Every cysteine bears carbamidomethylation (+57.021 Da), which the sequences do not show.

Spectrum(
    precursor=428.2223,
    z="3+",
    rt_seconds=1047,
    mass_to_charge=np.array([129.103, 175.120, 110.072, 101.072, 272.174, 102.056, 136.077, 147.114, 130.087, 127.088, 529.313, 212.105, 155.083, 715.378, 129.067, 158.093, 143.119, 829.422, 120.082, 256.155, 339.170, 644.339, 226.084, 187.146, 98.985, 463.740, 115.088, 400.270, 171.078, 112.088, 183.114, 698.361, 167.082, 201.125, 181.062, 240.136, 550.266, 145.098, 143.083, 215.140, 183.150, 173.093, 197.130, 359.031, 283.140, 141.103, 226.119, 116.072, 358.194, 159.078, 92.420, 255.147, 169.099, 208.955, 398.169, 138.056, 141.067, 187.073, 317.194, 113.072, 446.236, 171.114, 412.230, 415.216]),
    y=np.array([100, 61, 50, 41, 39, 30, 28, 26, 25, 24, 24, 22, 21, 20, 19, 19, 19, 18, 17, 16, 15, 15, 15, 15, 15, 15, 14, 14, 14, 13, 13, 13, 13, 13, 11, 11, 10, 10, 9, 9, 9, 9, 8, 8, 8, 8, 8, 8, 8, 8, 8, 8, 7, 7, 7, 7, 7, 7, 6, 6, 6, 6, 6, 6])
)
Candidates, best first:
- QDLPNADEKPR 0.99
Molecular formula: C53H87N17O20
Cleavages seen: 8 of 10
From protein: Heat shock protein 105 kDa (Hsph1, Q66HA8)
Location: 186-196
Precursor neutral mass: 1281.645 Da
Order not fixed by the main ion series: Q1-L3
Fragment assignments: 175.120 is y_1, 101.072 is a_1, 272.174 is y_2, 102.056 is E immonium, 529.313 is y_4, 715.378 is y_6, 158.093 is y_1-NH3, 829.422 is y_7, 256.155 is y_4-H2O²⁺, 339.170 is b_3-H2O, 644.339 is y_5, 226.084 is b_2-H2O, 463.740 is y_8²⁺, 400.270 is y_3, 112.088 is R-NH3 immonium, 550.266 is b_5-H2O, 283.140 is PNA internal, 358.194 is y_6²⁺, 255.147 is y_2-NH3, 398.169 is PNAD internal, 415.216 is y_7²⁺

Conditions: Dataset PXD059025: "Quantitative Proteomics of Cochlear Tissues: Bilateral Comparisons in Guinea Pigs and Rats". Organisms in this study: Rattus norvegicus and Cavia porcellus. Experimental condition: run type: fraction series; material: cochlea (whole tissue); health: healthy; extract: SDS-PAGE in-gel trypsin digest; fraction: gel slice 2. The proteins underwent trypsin digestion. Instrument: Q Exactive; fragmentation: HCD.